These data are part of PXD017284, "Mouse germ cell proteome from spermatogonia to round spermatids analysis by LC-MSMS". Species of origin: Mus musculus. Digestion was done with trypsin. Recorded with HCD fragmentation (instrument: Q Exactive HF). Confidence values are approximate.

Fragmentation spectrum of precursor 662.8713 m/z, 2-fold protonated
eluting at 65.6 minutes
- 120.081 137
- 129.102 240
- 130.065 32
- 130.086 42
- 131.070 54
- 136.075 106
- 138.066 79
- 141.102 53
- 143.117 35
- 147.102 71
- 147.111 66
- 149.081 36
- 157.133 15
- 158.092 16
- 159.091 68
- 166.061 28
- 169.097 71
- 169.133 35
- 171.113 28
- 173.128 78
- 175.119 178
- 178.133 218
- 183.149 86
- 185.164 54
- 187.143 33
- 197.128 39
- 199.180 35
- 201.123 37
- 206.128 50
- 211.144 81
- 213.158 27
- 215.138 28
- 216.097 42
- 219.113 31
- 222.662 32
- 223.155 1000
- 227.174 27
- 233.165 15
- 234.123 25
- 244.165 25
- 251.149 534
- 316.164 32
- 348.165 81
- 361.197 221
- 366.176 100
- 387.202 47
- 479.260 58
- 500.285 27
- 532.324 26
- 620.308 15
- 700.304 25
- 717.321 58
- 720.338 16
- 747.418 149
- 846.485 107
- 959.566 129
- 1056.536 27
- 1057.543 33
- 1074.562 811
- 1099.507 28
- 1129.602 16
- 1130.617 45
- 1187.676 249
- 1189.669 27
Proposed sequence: HLDLVSQMIIR
Est. probability: 0.99
Modified residues: none | Chemical formula: C58H101N17O16S | Calculated mass: 1323.7333 Da | Precursor error: -4.0 ppm | Explained intensity: 45% | Bond coverage: 7 of 10 | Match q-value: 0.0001 | From protein: Midasin (Mdn1, A2ANY6) | Position in protein: 3791-3801 | Taxon: Mus musculus | Residues the ladder does not order: S6-Q7, M8-I10
Fragment ions: 175.12 is y1; 532.32 is y4; 747.42 is y6; 846.49 is y7; 959.57 is y8; 1187.68 is y10; 251.15 is b2; 366.18 is b3; 479.26 is b4; 158.09 is y1-17; 348.17 is b3-18; 223.16 is a2; 185.16 is internal LV-28; 199.18 is internal II-28; 213.16 is internal LV; 216.10 is internal SQ; 227.17 is internal II